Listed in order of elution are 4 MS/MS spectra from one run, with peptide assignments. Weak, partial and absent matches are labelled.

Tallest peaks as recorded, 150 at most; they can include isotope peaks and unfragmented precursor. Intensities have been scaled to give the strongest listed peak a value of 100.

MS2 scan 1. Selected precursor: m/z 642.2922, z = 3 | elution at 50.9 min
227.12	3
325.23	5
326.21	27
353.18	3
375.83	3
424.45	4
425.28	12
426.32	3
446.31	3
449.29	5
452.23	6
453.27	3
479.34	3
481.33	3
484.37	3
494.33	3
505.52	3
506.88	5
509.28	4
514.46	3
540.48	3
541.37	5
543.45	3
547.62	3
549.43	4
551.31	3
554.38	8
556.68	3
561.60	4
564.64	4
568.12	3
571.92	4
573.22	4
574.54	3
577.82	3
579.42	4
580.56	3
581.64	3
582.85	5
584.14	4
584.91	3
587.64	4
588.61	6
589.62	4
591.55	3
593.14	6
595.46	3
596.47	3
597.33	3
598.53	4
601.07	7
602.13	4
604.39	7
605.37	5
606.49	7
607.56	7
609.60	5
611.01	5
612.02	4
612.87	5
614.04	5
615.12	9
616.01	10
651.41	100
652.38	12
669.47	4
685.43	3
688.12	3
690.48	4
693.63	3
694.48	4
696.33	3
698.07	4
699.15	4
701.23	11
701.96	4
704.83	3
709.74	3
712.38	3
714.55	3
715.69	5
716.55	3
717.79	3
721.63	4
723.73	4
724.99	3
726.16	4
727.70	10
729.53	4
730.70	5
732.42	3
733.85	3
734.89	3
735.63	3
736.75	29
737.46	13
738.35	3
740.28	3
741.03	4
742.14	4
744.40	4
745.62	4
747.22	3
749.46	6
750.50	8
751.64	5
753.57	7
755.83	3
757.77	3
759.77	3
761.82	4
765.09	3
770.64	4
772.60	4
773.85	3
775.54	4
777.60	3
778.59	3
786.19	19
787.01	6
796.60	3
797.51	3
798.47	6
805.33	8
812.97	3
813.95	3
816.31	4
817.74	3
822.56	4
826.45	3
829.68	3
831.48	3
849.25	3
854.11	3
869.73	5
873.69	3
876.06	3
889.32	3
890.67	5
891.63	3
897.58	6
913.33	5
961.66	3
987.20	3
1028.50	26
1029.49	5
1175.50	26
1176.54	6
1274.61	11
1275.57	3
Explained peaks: 425.28 y3 +LHR, 554.38 y4 +E, 651.41 y5 +P, 750.50 y6 +V, 897.58 y7 +F, 736.75 y12^2, 805.33 y13^2 +H, 913.33 b8, 1028.50 b9 +D, 1175.50 b10 +F, 1274.61 b11 +V, 326.21 y5^2 or b6-H2O^2, 426.32 y3 isotope, 652.38 y5 isotope, 1029.49 b9 isotope, 1176.54 b10 isotope, 1275.57 b11 isotope
Peptide call: (+27.99)-SSIHSEEDDFVPELHR
Match confidence: leaning
Alternatives: none close

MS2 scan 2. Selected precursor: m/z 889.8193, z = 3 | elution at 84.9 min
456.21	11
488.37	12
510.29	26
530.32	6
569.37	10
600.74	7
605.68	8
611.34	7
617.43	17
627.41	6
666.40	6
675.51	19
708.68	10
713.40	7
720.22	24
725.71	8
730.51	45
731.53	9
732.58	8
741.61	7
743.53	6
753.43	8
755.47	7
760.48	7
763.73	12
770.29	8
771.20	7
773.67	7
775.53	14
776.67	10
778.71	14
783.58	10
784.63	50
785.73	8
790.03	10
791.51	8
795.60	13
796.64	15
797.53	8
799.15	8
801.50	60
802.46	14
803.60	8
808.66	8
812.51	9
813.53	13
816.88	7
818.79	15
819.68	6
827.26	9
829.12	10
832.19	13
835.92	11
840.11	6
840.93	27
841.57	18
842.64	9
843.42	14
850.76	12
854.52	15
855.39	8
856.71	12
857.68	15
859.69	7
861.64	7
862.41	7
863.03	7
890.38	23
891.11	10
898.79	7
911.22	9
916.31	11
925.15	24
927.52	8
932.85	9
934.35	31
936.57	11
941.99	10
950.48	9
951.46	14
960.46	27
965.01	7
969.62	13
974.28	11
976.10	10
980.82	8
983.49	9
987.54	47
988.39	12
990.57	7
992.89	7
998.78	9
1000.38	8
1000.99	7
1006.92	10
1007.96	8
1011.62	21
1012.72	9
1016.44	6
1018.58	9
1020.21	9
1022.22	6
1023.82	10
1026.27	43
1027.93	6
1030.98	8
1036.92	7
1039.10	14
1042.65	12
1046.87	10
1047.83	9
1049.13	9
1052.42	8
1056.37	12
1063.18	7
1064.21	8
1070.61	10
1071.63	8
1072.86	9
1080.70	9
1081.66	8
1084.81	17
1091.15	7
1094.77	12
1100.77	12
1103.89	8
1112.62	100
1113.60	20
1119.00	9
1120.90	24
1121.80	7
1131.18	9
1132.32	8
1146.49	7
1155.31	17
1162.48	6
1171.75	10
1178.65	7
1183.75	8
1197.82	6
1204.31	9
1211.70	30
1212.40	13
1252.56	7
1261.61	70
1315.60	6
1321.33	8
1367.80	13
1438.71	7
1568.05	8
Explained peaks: 488.37 y4, 617.43 y5 +E, 730.51 y6 +I, 801.50 y7 +A, 987.54 y9 +VS, 1100.77 y10 +L, 778.71 y15^2, 829.12 y16^2 +T, 980.82 y19^2 +SSE, 1030.98 y20^2 +T, 510.29 b4, 795.60 b7 +PTS, 1011.62 b9 +SE, 1112.62 b10 +T, 1367.80 b13 +PSA, 1438.71 b14 +A, 720.22 b14^2, 784.63 b15^2 +E, 840.93 b16^2 +L, 934.35 b18^2 +VS, 1026.27 b20^2 +AI, 1155.31 b22^2 +EE, 1211.70 b23^2 +L, 1261.61 b24^2 +V, 713.40 y6-NH3, 969.62 b19^2 or y9-H2O, 731.53 y6 isotope, 802.46 y7 isotope, 988.39 y9 isotope, 1012.72 b9 isotope, 1113.60 b10 isotope
Peptide call: (+27.99)-LLVRPTSSETPSAAELVSAIEELVK
Match confidence: fairly confident
Alternatives: none close
Cleavages seen: 17 of 24; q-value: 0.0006

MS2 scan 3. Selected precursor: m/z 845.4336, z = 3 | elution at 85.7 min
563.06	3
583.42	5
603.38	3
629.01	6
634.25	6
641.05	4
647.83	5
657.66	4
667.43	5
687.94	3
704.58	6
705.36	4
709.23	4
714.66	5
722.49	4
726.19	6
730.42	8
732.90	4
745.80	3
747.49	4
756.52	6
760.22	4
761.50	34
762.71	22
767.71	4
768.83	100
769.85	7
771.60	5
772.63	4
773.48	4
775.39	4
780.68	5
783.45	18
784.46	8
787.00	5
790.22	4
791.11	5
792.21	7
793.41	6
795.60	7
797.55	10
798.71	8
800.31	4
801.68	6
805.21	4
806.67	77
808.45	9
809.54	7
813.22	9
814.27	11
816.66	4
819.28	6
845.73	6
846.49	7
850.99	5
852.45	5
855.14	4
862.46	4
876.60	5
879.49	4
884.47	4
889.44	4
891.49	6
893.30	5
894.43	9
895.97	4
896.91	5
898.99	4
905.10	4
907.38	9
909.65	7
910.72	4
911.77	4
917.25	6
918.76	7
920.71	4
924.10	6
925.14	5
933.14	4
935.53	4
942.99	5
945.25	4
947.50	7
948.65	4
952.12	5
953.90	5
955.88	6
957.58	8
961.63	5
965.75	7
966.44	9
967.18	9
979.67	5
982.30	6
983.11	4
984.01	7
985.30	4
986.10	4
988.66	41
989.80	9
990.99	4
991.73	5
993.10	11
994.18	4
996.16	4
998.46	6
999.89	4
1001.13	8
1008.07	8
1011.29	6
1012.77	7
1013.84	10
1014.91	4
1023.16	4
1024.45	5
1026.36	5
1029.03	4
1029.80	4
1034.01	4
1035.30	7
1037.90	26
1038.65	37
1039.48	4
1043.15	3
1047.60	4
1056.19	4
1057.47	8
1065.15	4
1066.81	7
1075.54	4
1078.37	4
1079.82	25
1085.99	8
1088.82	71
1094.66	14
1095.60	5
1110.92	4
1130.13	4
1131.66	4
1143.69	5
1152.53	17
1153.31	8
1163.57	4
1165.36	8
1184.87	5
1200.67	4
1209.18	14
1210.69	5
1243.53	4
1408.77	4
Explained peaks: 1013.84 y8, 966.44 y17^2, 603.38 b5, 876.60 b8 +SAD, 947.50 b9 +A, 1094.66 b10 +F, 1408.77 b13 +ADQ, 907.38 b16^2 +LYQ, 988.66 b17^2 +Y, 1088.82 b19^2 +VT, 1152.53 b20^2 +K, 768.83 b20^3, 1209.18 b21^2 +L, 806.67 b21^3, 957.58 y17-H2O^2, 1079.82 b19-H2O^2, 761.50 b7 or b14^2, 948.65 b9 isotope, 1014.91 y8 isotope, 1095.60 b10 isotope
Peptide call: (+27.99)-VAEKFSADAFADQLYQYVTKLV
Match confidence: fairly confident
Alternatives: none close
Cleavages seen: 11 of 21; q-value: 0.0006

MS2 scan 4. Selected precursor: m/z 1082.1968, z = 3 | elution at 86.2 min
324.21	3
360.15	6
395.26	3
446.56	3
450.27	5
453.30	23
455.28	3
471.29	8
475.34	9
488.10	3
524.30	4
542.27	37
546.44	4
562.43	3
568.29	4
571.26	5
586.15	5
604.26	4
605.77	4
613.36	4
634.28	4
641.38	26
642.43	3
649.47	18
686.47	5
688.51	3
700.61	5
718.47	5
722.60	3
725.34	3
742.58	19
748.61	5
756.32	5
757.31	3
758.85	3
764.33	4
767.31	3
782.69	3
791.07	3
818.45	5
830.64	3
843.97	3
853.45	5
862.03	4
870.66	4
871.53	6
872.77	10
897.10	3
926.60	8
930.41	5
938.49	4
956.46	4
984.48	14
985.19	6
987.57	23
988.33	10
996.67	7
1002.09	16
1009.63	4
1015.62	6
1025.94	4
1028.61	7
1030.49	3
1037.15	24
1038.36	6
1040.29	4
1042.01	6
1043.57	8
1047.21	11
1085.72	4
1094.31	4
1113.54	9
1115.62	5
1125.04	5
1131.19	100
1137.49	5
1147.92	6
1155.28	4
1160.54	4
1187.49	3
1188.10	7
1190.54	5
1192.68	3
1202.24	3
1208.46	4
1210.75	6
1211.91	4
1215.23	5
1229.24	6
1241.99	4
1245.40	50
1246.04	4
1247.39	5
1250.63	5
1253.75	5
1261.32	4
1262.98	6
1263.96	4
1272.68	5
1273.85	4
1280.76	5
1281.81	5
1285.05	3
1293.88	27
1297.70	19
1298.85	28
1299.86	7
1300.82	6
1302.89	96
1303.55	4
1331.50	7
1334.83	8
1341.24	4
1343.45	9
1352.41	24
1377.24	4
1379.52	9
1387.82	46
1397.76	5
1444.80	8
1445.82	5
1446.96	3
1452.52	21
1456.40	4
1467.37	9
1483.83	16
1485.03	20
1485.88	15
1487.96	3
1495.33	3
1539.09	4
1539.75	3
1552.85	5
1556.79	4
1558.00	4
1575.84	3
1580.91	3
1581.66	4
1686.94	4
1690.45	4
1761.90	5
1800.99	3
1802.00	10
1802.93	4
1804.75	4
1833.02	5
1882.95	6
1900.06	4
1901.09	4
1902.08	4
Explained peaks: 360.15 y3 +VNK, 475.34 y4 +D, 604.26 y5 +E, 1297.70 y11, 649.47 y11^2, 1483.83 y13 +SV, 987.57 y17^2, 1037.15 y18^2 +V, 1131.19 y20^2 +TS, 1245.40 y22^2 +DI, 1302.89 y23^2 +D, 1352.41 y24^2 +V, 1387.82 y25^2 +A, 1452.52 y26^2 +E, 471.29 b4, 542.27 b5 +A, 641.38 b6 +V, 756.32 b7 +D, 984.48 b9 +DI, 1761.90 b16, 1293.88 y23-H2O^2, 324.21 b3-H2O, 453.30 b4-H2O, 524.30 b5-H2O, 853.45 b8-H2O, 742.58 y13^2 or b14-H2O^2, 872.77 y15^2 or b16-H2O^2, 642.43 b6 isotope
Peptide call: (+27.99)-VLTEAVDDITSVDDFLSVSENHILEDVNK
Match confidence: fairly confident
Alternatives: none close
Cleavages seen: 13 of 28; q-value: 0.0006

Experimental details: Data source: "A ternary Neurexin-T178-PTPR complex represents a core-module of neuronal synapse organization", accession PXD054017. The study's record names Mus musculus and Rattus norvegicus. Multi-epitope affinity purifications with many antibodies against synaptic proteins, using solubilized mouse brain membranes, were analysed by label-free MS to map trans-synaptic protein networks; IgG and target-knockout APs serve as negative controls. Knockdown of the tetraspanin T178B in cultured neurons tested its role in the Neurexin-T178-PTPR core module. Sample conditions: material: brain membrane fraction; treatment: affinity purification with anti-RTN4R; method: Orbitrap Elite, CID top10. Proteolysis: trypsin. MS2 resolution: low (0.5 m/z tolerance).